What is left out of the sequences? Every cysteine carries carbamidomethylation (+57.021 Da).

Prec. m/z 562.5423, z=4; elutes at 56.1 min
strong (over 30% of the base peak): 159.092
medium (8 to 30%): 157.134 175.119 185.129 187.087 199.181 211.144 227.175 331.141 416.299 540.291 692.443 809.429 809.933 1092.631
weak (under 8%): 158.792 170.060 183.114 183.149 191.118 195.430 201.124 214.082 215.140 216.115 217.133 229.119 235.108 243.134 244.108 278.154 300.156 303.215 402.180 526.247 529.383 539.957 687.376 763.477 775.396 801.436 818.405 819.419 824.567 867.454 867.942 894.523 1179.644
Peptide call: SGWAIDPFGHSPTMAYLLKR
Reliability: very strong, 99%
Modifications: none | Formula: C104H155N27O27S | Mass error: +4.2 ppm
Fragment ions: 157.134: internal AI-28; 159.092: imm W; 175.119: y1; 185.129: internal AI; 199.181: internal LL-28; 201.124: internal ID-28; 216.115: internal GW-28; 227.175: internal LL; 229.119: internal ID; 235.108: internal AY; 244.108: internal GW; 300.156: internal AID; 303.215: y2; 331.141: b3; 402.180: b4; 416.299: y3; 529.383: y4; 539.957: y14^3; 687.376: y12^2; 692.443: y5; 763.477: y6; 809.429: y14^2; 809.933: y14^2 M+1; 894.523: y7; 1092.631: y9; 1179.644: y10

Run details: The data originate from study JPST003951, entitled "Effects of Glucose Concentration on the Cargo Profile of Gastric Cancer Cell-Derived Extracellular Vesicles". Species of origin: Mus musculus. Sample details: strain: GAN-KP gastric cancer cells; material: extracellular vesicles from conditioned medium. Protease used: trypsin. Spectra from Q Exactive.